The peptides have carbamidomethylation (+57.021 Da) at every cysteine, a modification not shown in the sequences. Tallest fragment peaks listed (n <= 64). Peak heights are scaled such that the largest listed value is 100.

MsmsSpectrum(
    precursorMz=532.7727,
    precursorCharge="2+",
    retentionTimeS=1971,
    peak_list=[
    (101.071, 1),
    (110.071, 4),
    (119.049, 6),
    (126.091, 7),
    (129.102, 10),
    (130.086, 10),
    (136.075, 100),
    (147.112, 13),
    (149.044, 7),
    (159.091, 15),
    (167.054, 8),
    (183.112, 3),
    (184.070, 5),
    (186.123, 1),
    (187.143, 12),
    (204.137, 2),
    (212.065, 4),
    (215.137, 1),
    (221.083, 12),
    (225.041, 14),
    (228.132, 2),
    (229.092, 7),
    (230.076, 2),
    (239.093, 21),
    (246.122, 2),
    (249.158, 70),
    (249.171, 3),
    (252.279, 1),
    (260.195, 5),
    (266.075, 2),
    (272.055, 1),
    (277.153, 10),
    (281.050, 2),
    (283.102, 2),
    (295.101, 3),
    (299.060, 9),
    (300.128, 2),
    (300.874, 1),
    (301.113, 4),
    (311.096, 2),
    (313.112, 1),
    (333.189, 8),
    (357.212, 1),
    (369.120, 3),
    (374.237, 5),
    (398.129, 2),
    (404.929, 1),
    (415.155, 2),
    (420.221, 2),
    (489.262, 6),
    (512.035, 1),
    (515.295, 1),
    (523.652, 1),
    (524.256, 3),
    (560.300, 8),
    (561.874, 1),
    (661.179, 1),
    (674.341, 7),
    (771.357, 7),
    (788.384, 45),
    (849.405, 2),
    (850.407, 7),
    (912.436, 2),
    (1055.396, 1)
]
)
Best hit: YINNADNLK, 0.99
Modifications: none | Calculated monoisotopic mass: 1063.5298 Da | Error: +1.0 ppm | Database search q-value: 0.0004 | Protein match: Bm13872 (Bm13872, A0A0K0IZC6) | Protein's organism: Brugia malayi | Measured neutral mass: 1063.531 Da | Order not shown by the fragments: Y1-I2
Assigned peaks: y1-H2O at 129.102, y1-NH3 at 130.086, imm(Y) at 136.075, y1 at 147.112, IN internal at 228.132, NN internal at 229.092, DN internal at 230.076, a2 at 249.158, y2 at 260.195, b2 at 277.153, NNA internal at 300.128, NAD internal at 301.113, y3-NH3 at 357.212, y3 at 374.237, NNAD internal at 415.155, y4 at 489.262, prec-NH3++ at 524.256, y5 at 560.300, y6 at 674.341, y7-NH3 at 771.357, y7 at 788.384

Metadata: Organism(s): Brugia malayi. Sample details: material: whole worms; time: adult female; treatment: PNGase F deglycosylation in 18O water; extract: total tryptic peptides (no enrichment). The peptides result from digestion with trypsin. Instrument = Q Exactive; fragmentation = HCD.